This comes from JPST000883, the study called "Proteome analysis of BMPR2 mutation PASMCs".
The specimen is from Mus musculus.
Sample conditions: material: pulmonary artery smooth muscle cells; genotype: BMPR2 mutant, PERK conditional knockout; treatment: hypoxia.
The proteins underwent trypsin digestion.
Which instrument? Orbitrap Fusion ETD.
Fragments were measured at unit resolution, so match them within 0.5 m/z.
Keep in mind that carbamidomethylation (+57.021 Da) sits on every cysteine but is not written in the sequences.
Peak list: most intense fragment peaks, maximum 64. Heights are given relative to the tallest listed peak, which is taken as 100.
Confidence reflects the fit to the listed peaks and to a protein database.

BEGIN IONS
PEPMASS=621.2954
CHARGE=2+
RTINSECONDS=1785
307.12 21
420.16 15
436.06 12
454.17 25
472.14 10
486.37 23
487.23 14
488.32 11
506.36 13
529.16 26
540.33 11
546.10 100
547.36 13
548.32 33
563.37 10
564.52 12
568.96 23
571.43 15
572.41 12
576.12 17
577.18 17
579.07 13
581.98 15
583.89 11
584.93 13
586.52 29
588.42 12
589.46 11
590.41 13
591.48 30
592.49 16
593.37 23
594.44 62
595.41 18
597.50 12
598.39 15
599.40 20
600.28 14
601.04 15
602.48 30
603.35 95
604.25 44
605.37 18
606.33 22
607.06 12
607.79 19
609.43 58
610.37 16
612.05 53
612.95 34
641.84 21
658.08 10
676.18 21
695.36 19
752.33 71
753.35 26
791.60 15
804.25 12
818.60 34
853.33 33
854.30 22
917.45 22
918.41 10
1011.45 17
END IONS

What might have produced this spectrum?
ETGTTGFQICK - firm

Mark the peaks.
y2 at 307.12, y3 at 420.16, b5-H2O at 472.14, y9++ at 506.36, b6-H2O at 529.16, b6 at 547.36, y4 at 548.32, p-H2O++ at 612.05, b7-H2O at 676.18, y5 at 695.36, y6 at 752.33, y6 iso1 at 753.35, b8-H2O at 804.25, y7 at 853.33, y7 iso1 at 854.30, b9-H2O at 917.45, y9 at 1011.45

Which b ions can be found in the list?
b6.

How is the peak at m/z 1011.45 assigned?
m/z 1011.45 represents y9, namely the last 9 residues (GTTGFQICK), charge 1+.